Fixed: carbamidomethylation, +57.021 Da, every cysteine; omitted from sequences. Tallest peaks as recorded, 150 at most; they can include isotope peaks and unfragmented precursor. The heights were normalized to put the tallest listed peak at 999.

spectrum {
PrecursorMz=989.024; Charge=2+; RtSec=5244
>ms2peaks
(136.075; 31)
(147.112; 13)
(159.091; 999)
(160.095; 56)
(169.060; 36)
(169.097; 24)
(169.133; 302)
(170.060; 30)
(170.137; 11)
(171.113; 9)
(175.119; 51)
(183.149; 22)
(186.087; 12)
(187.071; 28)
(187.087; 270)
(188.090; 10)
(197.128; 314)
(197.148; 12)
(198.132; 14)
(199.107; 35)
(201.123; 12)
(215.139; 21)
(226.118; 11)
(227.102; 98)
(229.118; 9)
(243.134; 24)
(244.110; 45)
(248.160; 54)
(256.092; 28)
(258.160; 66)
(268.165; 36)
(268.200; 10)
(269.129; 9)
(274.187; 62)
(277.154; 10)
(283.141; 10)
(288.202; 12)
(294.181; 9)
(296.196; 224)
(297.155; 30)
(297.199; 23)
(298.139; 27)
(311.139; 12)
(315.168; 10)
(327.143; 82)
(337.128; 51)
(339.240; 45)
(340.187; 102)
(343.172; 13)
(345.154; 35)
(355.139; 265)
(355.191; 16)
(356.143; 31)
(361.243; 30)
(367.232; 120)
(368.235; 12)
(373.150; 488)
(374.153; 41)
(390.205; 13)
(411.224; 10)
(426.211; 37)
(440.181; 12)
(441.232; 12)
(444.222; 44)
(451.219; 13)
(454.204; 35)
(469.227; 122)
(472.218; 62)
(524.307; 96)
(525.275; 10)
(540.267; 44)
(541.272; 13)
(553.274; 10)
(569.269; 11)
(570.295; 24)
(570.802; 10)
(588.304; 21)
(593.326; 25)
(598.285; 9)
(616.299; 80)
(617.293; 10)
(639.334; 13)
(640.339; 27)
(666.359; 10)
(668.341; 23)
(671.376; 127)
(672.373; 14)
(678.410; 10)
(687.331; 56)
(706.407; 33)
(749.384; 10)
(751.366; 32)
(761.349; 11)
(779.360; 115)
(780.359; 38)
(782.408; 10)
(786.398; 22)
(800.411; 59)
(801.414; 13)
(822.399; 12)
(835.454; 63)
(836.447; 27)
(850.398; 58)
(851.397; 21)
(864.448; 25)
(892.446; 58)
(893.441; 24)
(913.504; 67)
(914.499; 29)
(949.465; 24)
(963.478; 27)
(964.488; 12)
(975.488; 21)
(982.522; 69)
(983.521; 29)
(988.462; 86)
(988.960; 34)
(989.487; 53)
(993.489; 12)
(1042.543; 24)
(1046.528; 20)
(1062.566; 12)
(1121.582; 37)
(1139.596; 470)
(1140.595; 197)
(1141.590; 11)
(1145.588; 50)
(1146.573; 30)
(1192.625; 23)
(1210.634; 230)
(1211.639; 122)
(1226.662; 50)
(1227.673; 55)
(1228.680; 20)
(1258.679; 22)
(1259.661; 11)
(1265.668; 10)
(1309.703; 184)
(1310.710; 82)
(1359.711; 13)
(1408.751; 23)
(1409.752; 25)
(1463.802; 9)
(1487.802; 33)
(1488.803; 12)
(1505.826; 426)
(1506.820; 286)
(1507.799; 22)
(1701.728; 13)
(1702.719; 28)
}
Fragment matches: Y immonium at 136.075, y(1) at 147.112, W immonium at 159.091, W immonium isotope at 160.095, b(2)-H2O at 169.060, internal AP at 169.097, internal VP-CO at 169.133, internal VP-CO isotope at 170.137, internal VA at 171.113, b(2) at 187.071, internal VP at 197.128, internal VP isotope at 198.132, internal PE-CO at 199.107, internal LT at 215.139, internal PE at 227.102, internal EL at 243.134, y(2) at 248.160, internal VAP at 268.165, internal YL at 277.154, internal FY-CO at 283.141, internal VPV at 296.196, internal VPV isotope at 297.199, internal APE at 298.139, internal FY at 311.139, internal PEL at 340.187, a(3) at 345.154, b(3)-H2O at 355.139, b(3)-H2O isotope at 356.143, y(3) at 361.243, internal PVVA at 367.232, internal PVVA isotope at 368.235, b(3) at 373.150, b(3) isotope at 374.153, internal LEF at 390.205, internal APEL at 411.224, internal EFY at 440.181, a(4) at 444.222, b(4)-H2O at 454.204, internal PELE at 469.227, b(4) at 472.218, y(4) at 524.307, a(5) at 541.272, b(5) at 569.269, internal PVVAPE at 593.326, internal PELEF at 616.299, a(6) at 640.339, b(6) at 668.341, y(5) at 671.376, y(5) isotope at 672.373, internal PELEFY at 779.360, internal PELEFY isotope at 780.359, y(6)-H2O at 782.408, y(6) at 800.411, y(6) isotope at 801.414, y(7) at 913.504, y(7) isotope at 914.499, y(8) at 1042.543, b(10)-H2O at 1046.528, y(9)-H2O at 1121.582, y(9) at 1139.596, y(9) isotope at 1140.595, y(9) 2nd isotope at 1141.590, y(10)-H2O at 1192.625, y(10) at 1210.634, y(10) isotope at 1211.639, y(11) at 1309.703, y(11) isotope at 1310.710, y(13)-H2O at 1487.802, y(13)-H2O isotope at 1488.803, y(13) at 1505.826, y(13) isotope at 1506.820
Ranked matches:
1) EGWVPVVAPELEFYLTK | 0.99
Mods: none
Chemical formula: C96H141N19O26
Theoretical neutral mass: 1976.0295 Da
Cleavages seen: 15 of 16
Protein: L-glutamine synthetase (SAMN04488557_3934, A0A1I7NWF5)
Location: 158-174
Precursor neutral mass: 1976.033 Da

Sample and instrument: Sample from Hyphomicrobium sp. MC8b. Differential label-free shotgun proteomics of the unsequenced dichloromethane-degrading bacterium Hyphomicrobium sp. MC8b grown with dichloromethane or methanol as sole carbon source (five biological replicates each in the study), searched against a pan-proteome database of 13 Hyphomicrobium genomes. The aim was to identify proteins needed for dichloromethane degradation, notably the DcmA dehalogenase. Conditions of this sample: strain: MC8b; material: cells; medium: mineral minimal medium; time: exponential phase; genome: PRJEB40967. The protease here was trypsin. Tandem mass spectra were obtained on Q Exactive HF.